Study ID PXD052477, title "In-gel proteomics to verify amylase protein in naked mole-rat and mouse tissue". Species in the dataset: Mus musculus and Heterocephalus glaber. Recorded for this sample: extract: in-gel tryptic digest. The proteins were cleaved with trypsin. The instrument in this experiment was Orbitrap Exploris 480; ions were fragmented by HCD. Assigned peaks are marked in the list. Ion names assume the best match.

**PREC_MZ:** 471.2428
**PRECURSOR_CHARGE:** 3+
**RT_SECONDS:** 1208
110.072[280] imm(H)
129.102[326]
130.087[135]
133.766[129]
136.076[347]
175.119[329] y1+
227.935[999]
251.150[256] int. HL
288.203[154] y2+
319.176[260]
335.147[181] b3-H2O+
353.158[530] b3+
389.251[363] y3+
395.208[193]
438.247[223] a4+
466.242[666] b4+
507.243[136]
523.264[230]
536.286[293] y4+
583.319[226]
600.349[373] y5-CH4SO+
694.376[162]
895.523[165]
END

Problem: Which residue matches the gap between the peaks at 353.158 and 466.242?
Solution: Spacing 113.084 -> leucine or isoleucine (L/I), residue mass 113.084.

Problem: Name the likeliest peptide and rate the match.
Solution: SQHLPGQQM(ox)TLR (confidence 99%)

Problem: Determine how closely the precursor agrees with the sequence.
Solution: Theoretical m/z = 471.2419, thus error = +2.0 ppm.

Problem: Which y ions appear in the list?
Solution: y1, y2, y3 and y4.

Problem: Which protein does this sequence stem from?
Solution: Complement C3 (C3, A0A0P6JDA4, Heterocephalus glaber), residues 574 to 585 (not unique: other genes encoding it, 1).